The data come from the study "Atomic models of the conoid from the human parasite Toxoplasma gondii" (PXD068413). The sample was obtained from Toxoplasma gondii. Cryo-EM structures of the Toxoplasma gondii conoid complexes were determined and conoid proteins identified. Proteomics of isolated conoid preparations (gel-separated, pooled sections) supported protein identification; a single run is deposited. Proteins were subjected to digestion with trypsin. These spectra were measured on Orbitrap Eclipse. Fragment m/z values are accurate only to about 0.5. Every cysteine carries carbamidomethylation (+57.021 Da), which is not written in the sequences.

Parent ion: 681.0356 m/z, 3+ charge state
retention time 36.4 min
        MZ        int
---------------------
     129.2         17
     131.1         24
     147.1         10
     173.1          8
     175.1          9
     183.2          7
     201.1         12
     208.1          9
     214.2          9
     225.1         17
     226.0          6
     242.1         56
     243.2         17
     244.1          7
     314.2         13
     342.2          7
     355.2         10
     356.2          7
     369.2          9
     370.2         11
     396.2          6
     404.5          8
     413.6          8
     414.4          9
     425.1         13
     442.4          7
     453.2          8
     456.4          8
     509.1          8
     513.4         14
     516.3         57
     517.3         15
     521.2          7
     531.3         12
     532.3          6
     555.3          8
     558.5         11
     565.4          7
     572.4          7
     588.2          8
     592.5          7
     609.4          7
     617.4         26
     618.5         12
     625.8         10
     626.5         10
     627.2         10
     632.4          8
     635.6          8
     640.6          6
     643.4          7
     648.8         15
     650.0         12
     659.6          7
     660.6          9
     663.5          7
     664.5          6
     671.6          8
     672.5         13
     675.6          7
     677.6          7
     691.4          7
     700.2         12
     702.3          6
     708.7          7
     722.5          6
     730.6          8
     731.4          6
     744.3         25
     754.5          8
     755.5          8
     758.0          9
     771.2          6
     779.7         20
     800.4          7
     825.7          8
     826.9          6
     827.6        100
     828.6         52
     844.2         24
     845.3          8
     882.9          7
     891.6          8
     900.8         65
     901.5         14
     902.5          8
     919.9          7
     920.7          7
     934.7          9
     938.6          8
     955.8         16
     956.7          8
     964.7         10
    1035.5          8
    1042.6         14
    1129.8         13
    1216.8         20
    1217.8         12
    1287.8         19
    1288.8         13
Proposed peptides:
- IQLEAAQASSSQPLTPSGKK: high
Chemical formula: C87H149N25O31; Calculated mass: 2040.0851 Da; Matched intensity: 54%; Bond coverage: 15 of 19; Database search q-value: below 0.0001; Taxon: Toxoplasma gondii; Order not shown by the fragments: S11-Q12, P16-K19
Interpreted peaks: y1-18 (129.2); y1 (147.1); a2 (214.2); b2 (242.1); b3 (355.2); y8^2 (414.4); y5 (516.3); y5 iso1 (517.3); b5 (555.3); y11^2 (565.4); y6 (617.4); y6 iso1 (618.5); b6 (626.5); y13-18^2 (635.6); y14^2 (708.7); y7 (730.6); y15^2 (744.3); b7 (754.5); y16^2 (779.7); b8 (825.7); y8 (827.6); y8 iso1 (828.6); y17^2 (844.2); y18^2 (900.8); y9-17 (938.6); y9 or y19-18^2 (955.8); y19^2 (964.7); y10 (1042.6); y11 (1129.8); y12 (1216.8); y12 iso1 (1217.8); y13 (1287.8); y13 iso1 (1288.8)